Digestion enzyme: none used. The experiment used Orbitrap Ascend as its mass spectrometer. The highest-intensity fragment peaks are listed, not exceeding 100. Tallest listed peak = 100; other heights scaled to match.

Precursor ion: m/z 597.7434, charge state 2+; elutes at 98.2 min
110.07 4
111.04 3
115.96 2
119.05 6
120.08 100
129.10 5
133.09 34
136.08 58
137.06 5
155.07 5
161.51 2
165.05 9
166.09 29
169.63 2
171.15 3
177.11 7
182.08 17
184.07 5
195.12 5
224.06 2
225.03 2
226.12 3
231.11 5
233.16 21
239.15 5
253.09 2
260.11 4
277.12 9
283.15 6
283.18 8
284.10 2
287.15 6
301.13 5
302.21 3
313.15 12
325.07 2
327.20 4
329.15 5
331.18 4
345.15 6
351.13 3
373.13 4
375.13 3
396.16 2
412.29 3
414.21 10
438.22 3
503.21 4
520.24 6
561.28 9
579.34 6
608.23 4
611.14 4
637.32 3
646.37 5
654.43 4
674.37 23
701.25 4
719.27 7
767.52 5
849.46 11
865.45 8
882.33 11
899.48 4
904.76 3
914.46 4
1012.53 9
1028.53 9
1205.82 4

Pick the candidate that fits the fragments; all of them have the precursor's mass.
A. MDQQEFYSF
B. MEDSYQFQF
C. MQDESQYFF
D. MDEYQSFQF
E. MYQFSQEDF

C (MQDESQYFF). Count of matched b and y ions: 2 for A, 1 for B, 6 for C, 1 for D and 1 for E.

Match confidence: fairly confident, 95%
Fragment annotation: 166.09 = y1+, 313.15 = y2+, 260.11 = b2+, 375.13 = b3+, 719.27 = b6+, 882.33 = b7+, 701.25 = b6-H2O+, 373.13 = int. QDE, 120.08 = Imm-F, 136.08 = Imm-Y